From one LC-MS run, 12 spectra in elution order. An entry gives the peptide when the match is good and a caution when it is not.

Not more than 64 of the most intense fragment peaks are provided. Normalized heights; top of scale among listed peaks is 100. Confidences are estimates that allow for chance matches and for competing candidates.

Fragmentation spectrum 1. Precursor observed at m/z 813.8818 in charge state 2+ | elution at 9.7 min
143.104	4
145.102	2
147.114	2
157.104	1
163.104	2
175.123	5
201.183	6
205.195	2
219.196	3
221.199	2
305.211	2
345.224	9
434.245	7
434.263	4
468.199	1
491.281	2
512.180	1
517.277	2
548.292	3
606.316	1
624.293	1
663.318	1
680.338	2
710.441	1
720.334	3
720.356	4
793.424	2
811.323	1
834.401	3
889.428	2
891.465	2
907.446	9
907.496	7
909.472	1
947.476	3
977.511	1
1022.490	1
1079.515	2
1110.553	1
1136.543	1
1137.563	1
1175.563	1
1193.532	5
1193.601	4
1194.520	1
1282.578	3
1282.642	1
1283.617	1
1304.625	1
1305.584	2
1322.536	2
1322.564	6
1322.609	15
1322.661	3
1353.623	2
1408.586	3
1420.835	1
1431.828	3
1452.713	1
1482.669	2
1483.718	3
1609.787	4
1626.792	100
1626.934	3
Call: [iTRAQ8plex]-EGGGN[Deamidated]NIYGDAVR
P(correct): 80%
Alternative assignments: [iTRAQ8plex]-EGGGNN[Deamidated]IYGDAVR (15%)
The peaks do not settle the modification site.
Identified fragments for the first candidate:
345.224 → y3
517.277 → y5
680.338 → y6
793.424 → y7
907.446 → y8
1022.490 → y9
1079.515 → y10
1136.543 → y11
1193.532 → y12
434.263 → b1
491.281 → b2
548.292 → b3
720.356 → b5
834.401 → b6
947.476 → b7
1110.553 → b8
1282.578 → b10
1353.623 → b11
1452.713 → b12
663.318 → y6-NH3
1175.563 → y12-H2O
305.211 → whole tag

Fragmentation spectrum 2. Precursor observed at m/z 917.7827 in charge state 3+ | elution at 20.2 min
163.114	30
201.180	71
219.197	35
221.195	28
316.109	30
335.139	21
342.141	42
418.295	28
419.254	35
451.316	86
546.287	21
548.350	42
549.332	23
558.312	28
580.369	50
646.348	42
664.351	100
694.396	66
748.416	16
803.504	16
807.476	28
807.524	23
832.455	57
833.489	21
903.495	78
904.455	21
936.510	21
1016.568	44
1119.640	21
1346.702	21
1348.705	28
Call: [iTRAQ8plex]-NASSPAAIAEEGPDEAELNEK[iTRAQ8plex] with an M+1 precursor
P(correct): 99%
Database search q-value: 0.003
Identified fragments:
451.316 → y1
580.369 → y2
694.396 → y3
807.476 → y4
1348.705 → y9
419.254 → b1
664.351 → b4
832.455 → b6
903.495 → b7
1016.568 → b8
646.348 → b4-H2O
549.332 → a3

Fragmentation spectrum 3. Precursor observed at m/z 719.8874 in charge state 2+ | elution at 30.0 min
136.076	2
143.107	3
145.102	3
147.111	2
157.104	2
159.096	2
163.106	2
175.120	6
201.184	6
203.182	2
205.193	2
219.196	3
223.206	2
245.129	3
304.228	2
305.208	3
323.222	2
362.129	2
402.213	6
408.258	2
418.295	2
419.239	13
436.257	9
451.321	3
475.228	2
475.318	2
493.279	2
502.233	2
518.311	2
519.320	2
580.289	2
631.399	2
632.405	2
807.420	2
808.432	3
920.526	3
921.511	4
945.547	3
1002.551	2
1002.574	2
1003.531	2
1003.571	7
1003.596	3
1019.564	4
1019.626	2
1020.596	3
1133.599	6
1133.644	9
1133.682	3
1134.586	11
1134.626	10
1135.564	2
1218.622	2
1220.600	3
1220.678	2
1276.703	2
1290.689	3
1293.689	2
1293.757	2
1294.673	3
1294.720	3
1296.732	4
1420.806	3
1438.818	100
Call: [iTRAQ8plex]-MGSQ[Deamidated]VLVPFR
P(correct): 95%
Precursor error: -24.6 ppm | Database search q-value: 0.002
Identified fragments:
175.120 → y1
419.239 → y3
518.311 → y4
631.399 → y5
1003.571 → y9
436.257 → b1
493.279 → b2
808.432 → b5
921.511 → b6
1020.596 → b7
402.213 → y3-NH3
1002.551 → b7-H2O
1003.531 → b7-NH3
408.258 → a1
1438.818 → p

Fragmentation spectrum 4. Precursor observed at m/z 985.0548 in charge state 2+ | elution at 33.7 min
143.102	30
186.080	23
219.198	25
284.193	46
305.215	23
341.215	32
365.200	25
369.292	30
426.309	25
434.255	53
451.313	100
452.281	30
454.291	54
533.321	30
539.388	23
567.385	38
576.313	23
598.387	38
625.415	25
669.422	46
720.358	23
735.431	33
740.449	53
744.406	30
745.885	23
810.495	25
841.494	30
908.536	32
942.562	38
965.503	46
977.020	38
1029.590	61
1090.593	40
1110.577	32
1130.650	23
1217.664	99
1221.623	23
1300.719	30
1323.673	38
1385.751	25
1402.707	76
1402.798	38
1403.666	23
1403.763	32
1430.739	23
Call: IGLIGLGQSTSTTAAFK[iTRAQ8plex]
P(correct): 99%
Precursor error: -12.6 ppm | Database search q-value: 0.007
Identified fragments:
451.313 → y1
598.387 → y2
669.422 → y3
740.449 → y4
841.494 → y5
942.562 → y6
1029.590 → y7
1130.650 → y8
1217.664 → y9
284.193 → b3
567.385 → b6
1300.719 → b14
735.431 → b8-NH3
539.388 → a6
341.215 → internal GLIG

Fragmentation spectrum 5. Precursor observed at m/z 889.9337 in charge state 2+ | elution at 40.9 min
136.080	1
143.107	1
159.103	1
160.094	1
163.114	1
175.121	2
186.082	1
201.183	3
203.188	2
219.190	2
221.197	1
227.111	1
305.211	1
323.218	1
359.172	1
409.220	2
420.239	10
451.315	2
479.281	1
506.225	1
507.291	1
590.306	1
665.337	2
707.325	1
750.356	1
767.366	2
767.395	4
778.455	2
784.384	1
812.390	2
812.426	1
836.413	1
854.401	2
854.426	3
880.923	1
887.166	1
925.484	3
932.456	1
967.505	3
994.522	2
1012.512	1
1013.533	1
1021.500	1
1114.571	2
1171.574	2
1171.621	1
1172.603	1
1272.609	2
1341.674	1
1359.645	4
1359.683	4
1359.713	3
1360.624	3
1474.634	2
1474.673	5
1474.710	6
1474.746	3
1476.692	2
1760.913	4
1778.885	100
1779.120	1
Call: [iTRAQ8plex]-DTSGFLSPFNFSR
P(correct): 85%
Precursor error: -23.2 ppm
Identified fragments:
175.121 → y1
409.220 → y3
767.395 → y6
854.426 → y7
967.505 → y8
1114.571 → y9
1171.574 → y10
1359.683 → y12
420.239 → b1
665.337 → b4
925.484 → b6
1012.512 → b7
750.356 → y6-NH3
836.413 → y7-H2O
1341.674 → y12-H2O
590.306 → b3-H2O
994.522 → b7-H2O
305.211 → whole tag

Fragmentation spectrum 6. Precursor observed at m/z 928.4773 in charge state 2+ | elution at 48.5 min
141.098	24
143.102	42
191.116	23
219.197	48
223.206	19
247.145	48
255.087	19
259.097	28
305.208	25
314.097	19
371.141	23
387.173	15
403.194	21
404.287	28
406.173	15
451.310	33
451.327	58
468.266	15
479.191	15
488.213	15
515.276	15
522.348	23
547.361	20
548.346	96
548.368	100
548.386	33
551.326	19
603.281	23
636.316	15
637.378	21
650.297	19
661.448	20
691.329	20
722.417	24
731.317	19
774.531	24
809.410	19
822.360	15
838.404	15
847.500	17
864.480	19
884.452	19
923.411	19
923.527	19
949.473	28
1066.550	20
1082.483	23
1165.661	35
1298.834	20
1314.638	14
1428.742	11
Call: VFISDEFDELLPK[iTRAQ8plex]
P(correct): 99%
Precursor error: -28.1 ppm | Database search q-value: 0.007
Identified fragments:
451.310 → y1
548.368 → y2
661.448 → y3
774.531 → y4
1165.661 → y7
247.145 → b2
691.329 → b6
838.404 → b7
1082.483 → b9

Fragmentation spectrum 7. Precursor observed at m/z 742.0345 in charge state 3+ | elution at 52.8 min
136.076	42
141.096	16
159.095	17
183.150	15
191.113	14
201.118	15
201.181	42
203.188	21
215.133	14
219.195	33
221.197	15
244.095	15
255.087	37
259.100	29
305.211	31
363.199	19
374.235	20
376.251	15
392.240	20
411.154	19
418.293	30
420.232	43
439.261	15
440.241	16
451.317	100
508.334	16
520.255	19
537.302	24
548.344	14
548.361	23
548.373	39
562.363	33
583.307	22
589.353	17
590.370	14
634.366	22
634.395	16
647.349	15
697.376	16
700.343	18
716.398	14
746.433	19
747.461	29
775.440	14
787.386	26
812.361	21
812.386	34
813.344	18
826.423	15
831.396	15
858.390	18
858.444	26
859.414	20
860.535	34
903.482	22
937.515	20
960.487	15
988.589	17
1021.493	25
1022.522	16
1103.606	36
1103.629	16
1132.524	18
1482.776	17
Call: [iTRAQ8plex]-LTDLLQDVYASYPQHR with an M+1 precursor
P(correct): 25%
Identified fragments:
440.241 → y3
700.343 → y5
787.386 → y6
1021.493 → y8
418.293 → b1
634.366 → b3
747.461 → b4
860.535 → b5
988.589 → b6
1103.629 → b7
520.255 → y4-NH3
136.076 → imm Y
305.211 → whole tag

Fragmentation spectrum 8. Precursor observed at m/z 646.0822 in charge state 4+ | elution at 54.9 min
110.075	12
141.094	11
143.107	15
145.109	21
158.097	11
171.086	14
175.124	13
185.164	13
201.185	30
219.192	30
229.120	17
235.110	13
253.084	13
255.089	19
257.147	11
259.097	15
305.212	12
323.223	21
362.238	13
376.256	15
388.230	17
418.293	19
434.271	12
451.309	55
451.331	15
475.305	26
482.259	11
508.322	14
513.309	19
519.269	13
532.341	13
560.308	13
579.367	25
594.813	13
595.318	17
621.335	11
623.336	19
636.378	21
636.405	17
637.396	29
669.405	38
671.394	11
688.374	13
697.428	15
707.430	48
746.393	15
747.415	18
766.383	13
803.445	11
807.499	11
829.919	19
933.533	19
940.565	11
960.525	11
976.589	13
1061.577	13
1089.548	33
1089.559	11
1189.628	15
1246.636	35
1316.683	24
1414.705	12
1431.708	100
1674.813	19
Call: [iTRAQ8plex]-AVGHAGYEVGADASGVVSGAAK[iTRAQ8plex]
P(correct): 85%
Precursor error: -29.4 ppm | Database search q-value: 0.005
Identified fragments:
451.309 → y1
376.256 → b1
532.341 → b3
669.405 → b4
960.525 → b7
1089.559 → b8
594.813 → b9^2
623.336 → b10^2
1316.683 → b11
1431.708 → b12
688.374 → y13-H2O^2
305.212 → whole tag
595.318 → b9^2 isotope

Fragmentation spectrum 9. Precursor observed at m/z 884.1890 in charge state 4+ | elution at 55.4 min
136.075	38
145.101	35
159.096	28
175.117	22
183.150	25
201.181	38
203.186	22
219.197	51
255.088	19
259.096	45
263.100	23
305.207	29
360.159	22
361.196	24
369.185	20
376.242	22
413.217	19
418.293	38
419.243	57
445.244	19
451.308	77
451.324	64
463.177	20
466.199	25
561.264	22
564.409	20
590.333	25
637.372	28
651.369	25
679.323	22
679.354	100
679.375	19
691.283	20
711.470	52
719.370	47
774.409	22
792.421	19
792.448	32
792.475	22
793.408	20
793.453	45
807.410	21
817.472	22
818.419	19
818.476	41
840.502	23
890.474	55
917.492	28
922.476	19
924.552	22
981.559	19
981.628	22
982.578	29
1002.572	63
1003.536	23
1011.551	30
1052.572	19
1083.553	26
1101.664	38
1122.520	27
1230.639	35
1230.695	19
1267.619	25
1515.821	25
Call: [iTRAQ8plex]-ASSELPLVGNTAPDFEAEAVFDQEFIK[iTRAQ8plex] with an M+1 precursor
P(correct): 50%
Alternative assignments: [iTRAQ8plex]-ASSELPLVGN[Deamidated]TAPDFEAEAVFDQEFIK[iTRAQ8plex] (30%); [iTRAQ8plex]-ASSELPLVGNTAPDFEAEAVFDQ[Deamidated]EFIK[iTRAQ8plex] (5%)
Identified fragments for the first candidate:
451.324 → y1
564.409 → y2
711.470 → y3
840.502 → y4
679.354 → b4
792.448 → b5
1002.572 → b7
1101.664 → b8
792.421 → y11-NH3^2
651.369 → a4
360.159 → internal PDF
793.453 → b5 isotope

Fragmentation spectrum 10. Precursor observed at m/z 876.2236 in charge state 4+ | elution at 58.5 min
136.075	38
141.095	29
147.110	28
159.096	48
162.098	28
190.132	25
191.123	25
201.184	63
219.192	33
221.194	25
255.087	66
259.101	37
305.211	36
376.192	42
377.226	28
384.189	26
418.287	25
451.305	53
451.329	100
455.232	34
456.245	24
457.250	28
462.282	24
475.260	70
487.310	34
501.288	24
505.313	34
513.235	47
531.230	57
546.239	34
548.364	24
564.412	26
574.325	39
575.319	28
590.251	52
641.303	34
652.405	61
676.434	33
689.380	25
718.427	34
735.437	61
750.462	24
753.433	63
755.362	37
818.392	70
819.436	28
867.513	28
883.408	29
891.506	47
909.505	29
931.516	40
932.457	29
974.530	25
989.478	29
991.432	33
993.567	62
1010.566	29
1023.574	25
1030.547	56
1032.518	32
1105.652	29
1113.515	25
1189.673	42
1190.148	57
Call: [iTRAQ8plex]-SLFTIGSLPSNK[iTRAQ8plex]LEFEVVLEDVVSNR with an M+1 precursor
P(correct): 55%
Alternative assignments: [iTRAQ8plex]-SLFTIGSLPSN[Deamidated]K[iTRAQ8plex]LEFEVVLEDVVSNR (30%)
Deamidation and a 13C precursor both add about 1 Da.
Identified fragments for the first candidate:
376.192 → y3
475.260 → y4
574.325 → y5
818.392 → y7
1030.547 → y9
753.433 → b4
1010.566 → b7
457.250 → y4-H2O
487.310 → b2-H2O
735.437 → b4-H2O
1105.652 → b8-H2O
305.211 → whole tag

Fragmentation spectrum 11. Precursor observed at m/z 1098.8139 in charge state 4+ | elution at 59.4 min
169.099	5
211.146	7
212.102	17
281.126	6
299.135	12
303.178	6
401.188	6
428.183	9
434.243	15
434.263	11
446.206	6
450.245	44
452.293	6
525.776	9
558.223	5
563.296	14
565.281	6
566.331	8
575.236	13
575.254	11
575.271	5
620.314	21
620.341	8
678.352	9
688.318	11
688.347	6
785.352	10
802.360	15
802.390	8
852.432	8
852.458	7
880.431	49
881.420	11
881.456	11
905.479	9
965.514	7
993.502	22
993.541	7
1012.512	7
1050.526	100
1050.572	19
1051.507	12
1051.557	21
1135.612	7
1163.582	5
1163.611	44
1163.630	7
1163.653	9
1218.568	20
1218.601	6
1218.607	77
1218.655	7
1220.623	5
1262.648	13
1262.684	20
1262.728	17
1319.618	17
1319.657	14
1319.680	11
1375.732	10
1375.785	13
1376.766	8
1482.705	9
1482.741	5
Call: [iTRAQ8plex]-EEGPYIGLVIPNSFELNPLLQNPAYTPSENIIDFAGR
P(correct): 90%
Precursor error: -8.4 ppm | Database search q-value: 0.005
Identified fragments:
303.178 → y3
450.245 → y4
565.281 → y5
678.352 → y6
905.479 → y8
1218.607 → y11
1319.657 → y12
1482.705 → y13
434.263 → b1
563.296 → b2
620.314 → b3
880.431 → b5
993.502 → b6
1050.526 → b7
1163.630 → b8
1262.684 → b9
1375.785 → b10
852.432 → a5
211.146 → internal IP
212.102 → internal PN
299.135 → internal PNS
566.331 → internal PLLQN

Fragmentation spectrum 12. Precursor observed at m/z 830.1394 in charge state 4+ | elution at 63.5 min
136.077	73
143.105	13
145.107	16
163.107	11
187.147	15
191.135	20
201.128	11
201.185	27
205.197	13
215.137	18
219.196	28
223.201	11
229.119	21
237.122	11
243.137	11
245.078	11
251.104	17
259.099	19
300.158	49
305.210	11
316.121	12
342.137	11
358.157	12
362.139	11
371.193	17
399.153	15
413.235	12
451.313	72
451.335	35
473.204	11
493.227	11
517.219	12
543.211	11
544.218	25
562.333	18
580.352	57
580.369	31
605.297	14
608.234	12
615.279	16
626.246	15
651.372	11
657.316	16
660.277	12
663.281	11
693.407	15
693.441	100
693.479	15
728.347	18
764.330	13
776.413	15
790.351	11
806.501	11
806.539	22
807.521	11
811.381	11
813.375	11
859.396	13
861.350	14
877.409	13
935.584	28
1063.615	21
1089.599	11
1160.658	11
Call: IDAIDEATYTYDYTISGGTGFQEILEK[iTRAQ8plex]
P(correct): 90%
Precursor error: -27.0 ppm | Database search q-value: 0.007
Identified fragments:
451.313 → y1
580.369 → y2
693.441 → y3
806.539 → y4
935.584 → y5
1063.615 → y6
229.119 → b2
300.158 → b3
413.235 → b4
657.316 → b6
728.347 → b7
776.413 → y12-H2O^2
811.381 → b8-H2O
371.193 → internal QEI
543.211 → internal YTYD
136.077 → imm Y

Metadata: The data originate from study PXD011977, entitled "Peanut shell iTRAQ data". This one is from Arachis hypogaea. Conditions of this sample: run type: fraction series; material: shell; extract: high-pH reversed-phase peptide fraction; itraq channels: mixed treatment conditions. Proteins were subjected to digestion with trypsin. The mass spectrometer used for acquisition was TripleTOF 5600.